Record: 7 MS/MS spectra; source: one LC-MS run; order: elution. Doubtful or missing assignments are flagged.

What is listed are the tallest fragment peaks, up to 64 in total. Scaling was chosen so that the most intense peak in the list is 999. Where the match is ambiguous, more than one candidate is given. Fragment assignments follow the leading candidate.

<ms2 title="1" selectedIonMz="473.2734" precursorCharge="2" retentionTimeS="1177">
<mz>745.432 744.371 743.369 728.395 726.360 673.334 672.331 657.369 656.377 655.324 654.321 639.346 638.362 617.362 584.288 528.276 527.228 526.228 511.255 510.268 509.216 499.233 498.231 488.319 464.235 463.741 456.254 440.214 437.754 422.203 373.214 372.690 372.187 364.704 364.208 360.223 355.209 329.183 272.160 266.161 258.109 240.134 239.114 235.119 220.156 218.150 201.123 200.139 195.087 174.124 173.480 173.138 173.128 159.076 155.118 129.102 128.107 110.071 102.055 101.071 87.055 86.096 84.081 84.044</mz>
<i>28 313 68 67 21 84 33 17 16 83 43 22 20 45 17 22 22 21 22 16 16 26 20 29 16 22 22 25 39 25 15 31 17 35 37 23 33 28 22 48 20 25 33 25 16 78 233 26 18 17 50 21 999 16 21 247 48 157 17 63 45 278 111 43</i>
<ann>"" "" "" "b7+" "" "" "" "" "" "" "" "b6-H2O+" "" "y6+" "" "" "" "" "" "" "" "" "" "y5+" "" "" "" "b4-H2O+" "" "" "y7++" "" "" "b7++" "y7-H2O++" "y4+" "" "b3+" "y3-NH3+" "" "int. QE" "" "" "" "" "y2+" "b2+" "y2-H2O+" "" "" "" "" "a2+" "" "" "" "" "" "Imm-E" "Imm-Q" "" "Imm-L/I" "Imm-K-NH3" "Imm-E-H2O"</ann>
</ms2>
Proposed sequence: SLQEKAAKA
Conf.: 95%
Modifications: none | Matched intensity: 54%

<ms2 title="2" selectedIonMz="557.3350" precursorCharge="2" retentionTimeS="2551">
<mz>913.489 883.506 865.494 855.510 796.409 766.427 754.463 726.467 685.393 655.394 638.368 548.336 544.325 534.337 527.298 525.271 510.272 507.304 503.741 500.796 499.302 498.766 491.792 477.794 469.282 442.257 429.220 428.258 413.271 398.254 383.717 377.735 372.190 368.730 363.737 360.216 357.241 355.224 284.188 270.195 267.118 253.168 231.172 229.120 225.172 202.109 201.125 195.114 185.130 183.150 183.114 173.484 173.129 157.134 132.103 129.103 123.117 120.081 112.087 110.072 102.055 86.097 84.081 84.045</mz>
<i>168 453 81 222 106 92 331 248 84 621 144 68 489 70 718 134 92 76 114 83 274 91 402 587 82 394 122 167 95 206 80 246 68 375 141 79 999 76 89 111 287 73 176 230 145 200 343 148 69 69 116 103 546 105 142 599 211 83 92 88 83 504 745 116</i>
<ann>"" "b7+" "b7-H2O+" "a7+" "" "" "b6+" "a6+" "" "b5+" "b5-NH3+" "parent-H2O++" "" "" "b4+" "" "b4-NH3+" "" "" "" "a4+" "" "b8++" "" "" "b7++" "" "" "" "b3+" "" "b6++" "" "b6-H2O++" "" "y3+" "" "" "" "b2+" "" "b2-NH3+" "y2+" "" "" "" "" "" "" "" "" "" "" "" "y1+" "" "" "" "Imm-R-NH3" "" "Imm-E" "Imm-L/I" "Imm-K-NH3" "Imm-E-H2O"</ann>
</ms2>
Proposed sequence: RLQEKVEVL
Conf.: 99%
Modifications: none | Matched intensity: 49%

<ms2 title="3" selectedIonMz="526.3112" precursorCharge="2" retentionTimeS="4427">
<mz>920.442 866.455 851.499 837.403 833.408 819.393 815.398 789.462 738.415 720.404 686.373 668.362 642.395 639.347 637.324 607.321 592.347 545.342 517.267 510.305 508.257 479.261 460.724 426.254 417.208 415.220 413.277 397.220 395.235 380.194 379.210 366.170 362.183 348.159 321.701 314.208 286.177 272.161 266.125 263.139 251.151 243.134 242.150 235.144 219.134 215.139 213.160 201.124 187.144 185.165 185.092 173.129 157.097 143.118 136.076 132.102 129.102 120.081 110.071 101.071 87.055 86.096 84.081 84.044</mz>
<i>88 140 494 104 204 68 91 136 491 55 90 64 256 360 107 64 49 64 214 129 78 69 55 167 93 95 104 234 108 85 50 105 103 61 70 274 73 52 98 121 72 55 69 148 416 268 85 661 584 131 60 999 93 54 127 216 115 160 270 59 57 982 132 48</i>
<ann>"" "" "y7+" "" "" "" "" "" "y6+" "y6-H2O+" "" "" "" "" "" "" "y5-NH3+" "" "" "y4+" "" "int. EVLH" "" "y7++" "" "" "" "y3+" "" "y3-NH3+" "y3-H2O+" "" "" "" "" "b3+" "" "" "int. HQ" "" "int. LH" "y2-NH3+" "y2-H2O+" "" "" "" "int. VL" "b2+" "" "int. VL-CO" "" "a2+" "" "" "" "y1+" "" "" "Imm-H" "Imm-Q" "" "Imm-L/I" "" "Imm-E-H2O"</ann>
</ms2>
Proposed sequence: VTLEVLHQI
Conf.: 90%
Modifications: none | Matched intensity: 52%
Another precursor seems to contribute: TLAETGLM[Oxidation]SL (2+), giving 215.139 = b2+, 219.134 = y2+, 286.177 = b3+, 366.170 = y3+, 415.220 = b4+, 637.324 = y6+, 686.373 = b7+, 833.408 = b8+, 837.403 = y8+, 920.442 = b9+

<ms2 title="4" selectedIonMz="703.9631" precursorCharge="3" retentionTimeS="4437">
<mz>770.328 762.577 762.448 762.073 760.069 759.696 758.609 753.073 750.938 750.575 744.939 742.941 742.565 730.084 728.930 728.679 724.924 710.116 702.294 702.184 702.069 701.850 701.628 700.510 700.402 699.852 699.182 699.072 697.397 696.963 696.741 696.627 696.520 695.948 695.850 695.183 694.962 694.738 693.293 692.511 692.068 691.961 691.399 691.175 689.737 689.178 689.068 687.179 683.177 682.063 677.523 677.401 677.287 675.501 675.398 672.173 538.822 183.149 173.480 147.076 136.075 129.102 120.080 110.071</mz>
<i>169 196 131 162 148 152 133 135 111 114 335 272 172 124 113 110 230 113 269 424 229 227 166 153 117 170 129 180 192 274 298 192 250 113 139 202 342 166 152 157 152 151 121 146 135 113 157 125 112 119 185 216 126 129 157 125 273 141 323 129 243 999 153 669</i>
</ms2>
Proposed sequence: none found

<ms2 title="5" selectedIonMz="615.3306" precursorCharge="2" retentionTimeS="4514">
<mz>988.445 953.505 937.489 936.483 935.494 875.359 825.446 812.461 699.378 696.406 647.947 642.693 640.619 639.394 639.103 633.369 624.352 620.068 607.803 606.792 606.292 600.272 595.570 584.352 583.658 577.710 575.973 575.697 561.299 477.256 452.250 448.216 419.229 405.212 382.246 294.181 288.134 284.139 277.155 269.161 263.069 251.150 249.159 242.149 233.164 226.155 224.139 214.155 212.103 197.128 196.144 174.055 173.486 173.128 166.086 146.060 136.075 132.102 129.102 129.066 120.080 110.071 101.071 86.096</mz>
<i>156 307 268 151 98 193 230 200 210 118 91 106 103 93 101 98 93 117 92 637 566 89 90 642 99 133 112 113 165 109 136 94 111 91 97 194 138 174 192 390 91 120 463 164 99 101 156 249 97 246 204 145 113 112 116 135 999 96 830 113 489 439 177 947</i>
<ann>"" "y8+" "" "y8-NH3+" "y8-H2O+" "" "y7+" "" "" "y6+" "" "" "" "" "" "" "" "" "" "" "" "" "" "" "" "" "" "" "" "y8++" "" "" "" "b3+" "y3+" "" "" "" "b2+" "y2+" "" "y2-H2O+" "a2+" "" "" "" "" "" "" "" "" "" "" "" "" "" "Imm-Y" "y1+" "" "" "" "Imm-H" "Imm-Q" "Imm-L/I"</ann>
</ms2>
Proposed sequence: YLQENSLLHL
Conf.: 98%
Modifications: none | Matched intensity: 36%

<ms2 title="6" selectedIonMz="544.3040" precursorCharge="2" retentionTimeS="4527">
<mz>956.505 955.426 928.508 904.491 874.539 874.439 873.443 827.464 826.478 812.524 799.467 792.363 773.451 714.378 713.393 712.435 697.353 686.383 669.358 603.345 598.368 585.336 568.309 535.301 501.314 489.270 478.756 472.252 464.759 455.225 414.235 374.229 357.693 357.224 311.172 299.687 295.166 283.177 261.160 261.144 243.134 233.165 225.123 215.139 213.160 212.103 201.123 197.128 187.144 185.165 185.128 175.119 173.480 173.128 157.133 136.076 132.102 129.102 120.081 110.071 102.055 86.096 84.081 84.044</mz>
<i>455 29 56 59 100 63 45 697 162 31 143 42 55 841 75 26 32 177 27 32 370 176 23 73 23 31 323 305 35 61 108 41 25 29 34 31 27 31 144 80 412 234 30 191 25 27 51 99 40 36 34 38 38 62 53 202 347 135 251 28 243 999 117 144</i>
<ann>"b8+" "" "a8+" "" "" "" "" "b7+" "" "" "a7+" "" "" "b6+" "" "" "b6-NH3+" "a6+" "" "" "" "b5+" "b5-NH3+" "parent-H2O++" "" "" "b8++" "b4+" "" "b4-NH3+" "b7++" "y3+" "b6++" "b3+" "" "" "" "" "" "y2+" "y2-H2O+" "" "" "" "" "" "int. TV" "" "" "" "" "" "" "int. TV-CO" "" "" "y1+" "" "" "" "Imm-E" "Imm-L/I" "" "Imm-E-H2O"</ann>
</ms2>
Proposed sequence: RTVDLELEL
Conf.: 90%
Modifications: none | Matched intensity: 66%

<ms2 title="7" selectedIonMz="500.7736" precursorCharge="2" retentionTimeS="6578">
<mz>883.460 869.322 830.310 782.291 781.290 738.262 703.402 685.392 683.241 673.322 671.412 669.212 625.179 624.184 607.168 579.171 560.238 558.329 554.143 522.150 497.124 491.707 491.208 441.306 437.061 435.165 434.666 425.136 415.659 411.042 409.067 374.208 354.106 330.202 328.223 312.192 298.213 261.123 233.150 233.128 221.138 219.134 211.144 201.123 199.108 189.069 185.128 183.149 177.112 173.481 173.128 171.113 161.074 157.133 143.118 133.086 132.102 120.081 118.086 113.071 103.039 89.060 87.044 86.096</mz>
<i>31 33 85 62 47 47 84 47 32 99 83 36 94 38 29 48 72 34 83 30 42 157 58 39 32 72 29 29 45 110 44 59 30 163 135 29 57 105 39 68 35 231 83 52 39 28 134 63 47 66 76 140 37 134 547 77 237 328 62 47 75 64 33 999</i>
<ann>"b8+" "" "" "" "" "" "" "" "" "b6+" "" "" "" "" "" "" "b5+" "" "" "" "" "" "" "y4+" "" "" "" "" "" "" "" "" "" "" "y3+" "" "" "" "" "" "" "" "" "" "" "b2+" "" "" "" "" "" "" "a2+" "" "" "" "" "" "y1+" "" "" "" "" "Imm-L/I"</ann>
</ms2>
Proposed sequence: GMEELIPLV
Conf.: 50%

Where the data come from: Material from Homo sapiens was analysed. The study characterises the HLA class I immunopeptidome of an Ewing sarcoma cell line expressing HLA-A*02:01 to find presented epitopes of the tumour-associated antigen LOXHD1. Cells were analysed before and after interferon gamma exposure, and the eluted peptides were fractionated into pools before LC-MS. Recorded for this sample: run type: fraction series; strain: SK-N-MC expressing HLA-A*02:01; material: cells; health: Ewing sarcoma; treatment: interferon gamma; dose: 100 IU/mL; time: 24 h; extract: HLA class I peptides (bb7.2 immunoprecipitation); fraction: 7. No digest: the peptides were measured without adding a protease. Data were collected with HCD fragmentation on Orbitrap Fusion.